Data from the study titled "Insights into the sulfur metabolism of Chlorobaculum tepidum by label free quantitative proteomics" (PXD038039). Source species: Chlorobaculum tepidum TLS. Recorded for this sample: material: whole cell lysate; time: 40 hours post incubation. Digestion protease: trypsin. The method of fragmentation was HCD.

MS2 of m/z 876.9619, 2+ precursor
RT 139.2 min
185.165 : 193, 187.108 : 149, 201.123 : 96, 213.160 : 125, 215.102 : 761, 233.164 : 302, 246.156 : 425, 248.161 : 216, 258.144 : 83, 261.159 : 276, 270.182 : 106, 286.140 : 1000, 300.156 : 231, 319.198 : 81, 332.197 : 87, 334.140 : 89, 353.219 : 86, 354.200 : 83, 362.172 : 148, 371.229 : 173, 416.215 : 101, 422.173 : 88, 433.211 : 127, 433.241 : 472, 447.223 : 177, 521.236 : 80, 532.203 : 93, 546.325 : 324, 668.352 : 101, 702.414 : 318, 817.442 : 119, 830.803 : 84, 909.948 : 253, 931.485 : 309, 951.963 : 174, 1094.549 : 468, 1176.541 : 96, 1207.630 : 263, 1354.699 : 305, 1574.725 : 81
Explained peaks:
m/z 286.140: b3
m/z 215.102: b2
m/z 433.241: y4
m/z 1094.549: y10
m/z 546.325: y5
m/z 702.414: y7
m/z 931.485: y9
m/z 1354.699: y12
m/z 233.164: IF-CO internal
m/z 261.159: IF internal
m/z 1207.630: y11
m/z 300.156: DAI internal
m/z 248.161: y2
m/z 185.165: VI-CO internal
m/z 447.223: DAIF internal
m/z 187.108: a2
m/z 213.160: VI internal
m/z 817.442: y8
m/z 270.182: GVI internal
m/z 416.215: y4-NH3
m/z 332.197: AIF internal
m/z 258.144: a3
m/z 319.198: y3
Possible peptides:
1. VDAIFLYNDGVINATK, 99%
Modifications: none | Molecular formula: C80H125N19O25 | Calculated mass: 1751.9094 Da | Precursor mass error: -0.1 ppm | Share of listed intensity explained: 74% | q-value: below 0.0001 | Protein match: DsrE protein (dsrE, Q8KE37) | Protein positions: 34-49 | Stretches of unproven order: V1-D2, G10-V11, T15-K16